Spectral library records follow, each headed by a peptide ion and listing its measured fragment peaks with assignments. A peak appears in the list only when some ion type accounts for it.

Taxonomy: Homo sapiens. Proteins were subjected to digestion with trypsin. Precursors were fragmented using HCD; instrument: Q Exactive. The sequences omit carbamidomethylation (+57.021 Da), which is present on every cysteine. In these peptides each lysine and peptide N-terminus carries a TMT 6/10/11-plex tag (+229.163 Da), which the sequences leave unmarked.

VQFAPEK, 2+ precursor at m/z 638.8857
[230.170 100] [intact tag]
[301.244 27] [a1]
[329.238 39] [b1]
[347.171 2] [int QFA]
[359.248 2] [y1-NH3]
[376.276 38] [y1]
[429.303 5] [a2]
[457.297 43] [b2]
[505.319 2] [y2]
[576.370 18] [a3]
[584.357 2] [y3-H2O]
[602.371 81] [y3]
[604.366 34] [b3]
[647.408 8] [a4]
[673.407 28] [y4]
[675.402 35] [b4]
[820.474 15] [y5]
[901.503 2] [b6]
[930.525 2] [y6-H2O]
[931.511 8] [y6-NH3]
[948.535 12] [y6]
Certainty: 99%

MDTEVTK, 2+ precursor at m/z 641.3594
[230.170 100] [intact tag]
[333.216 9] [a1]
[344.213 3] [y4-H2O(2+)]
[361.210 9] [b1]
[376.275 37] [y1]
[459.311 3] [y2-H2O]
[476.237 38] [b2]
[477.323 24] [y2]
[576.392 12] [y3]
[577.284 10] [b3]
[632.355 3] [prec-H2O(2+)]
[678.333 11] [a4]
[706.328 35] [b4]
[777.400 9] [a5]
[805.397 16] [b5]
[806.478 22] [y5]
[906.440 3] [b6]
[921.504 9] [y6]
Certainty: 99%